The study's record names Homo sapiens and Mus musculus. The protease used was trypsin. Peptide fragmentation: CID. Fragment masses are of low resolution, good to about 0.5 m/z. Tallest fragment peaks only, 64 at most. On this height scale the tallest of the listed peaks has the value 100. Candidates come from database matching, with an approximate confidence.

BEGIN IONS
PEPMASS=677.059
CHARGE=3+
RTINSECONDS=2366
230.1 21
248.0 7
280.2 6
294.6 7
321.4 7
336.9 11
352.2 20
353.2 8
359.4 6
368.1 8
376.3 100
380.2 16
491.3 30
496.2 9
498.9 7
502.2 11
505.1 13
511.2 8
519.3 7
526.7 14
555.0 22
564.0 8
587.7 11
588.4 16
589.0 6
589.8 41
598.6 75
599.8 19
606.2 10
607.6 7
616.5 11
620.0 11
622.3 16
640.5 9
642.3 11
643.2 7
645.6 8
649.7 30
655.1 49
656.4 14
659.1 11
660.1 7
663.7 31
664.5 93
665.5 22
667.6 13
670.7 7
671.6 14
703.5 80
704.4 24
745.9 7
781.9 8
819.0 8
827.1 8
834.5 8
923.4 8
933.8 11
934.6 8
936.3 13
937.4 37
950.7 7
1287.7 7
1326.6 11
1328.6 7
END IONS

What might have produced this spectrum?
  (+229.16)-K(+229.16)TVSFSSMPTEK(+229.16): secure, 99%

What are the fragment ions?
y1	376.3
y3	606.2
y4	703.5
y4++	352.2
y5	834.5
y7++	505.1
y9++	622.3
b1	587.7
b6++	555.0
b7++	598.6
b8	1326.6
b8++	663.7
y1-NH3	359.4
y3-H2O	588.4
b8-H2O++	655.1
b7-H2O++ or b7-NH3++	589.8
y10++ or b2-NH3	671.6
y4 isotope	704.4

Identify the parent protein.
Inactive phospholipase C-like protein 2 (PLCL2, Q9UPR0, Homo sapiens), residues 120 to 131 (other genes whose proteins hold it: 1).

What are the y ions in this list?
y1, y3, y4, y5, y7 and y9.

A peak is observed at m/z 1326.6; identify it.
The ion b8 accounts for m/z 1326.6: the first 8 residues (KTVSFSSM), charge 1+.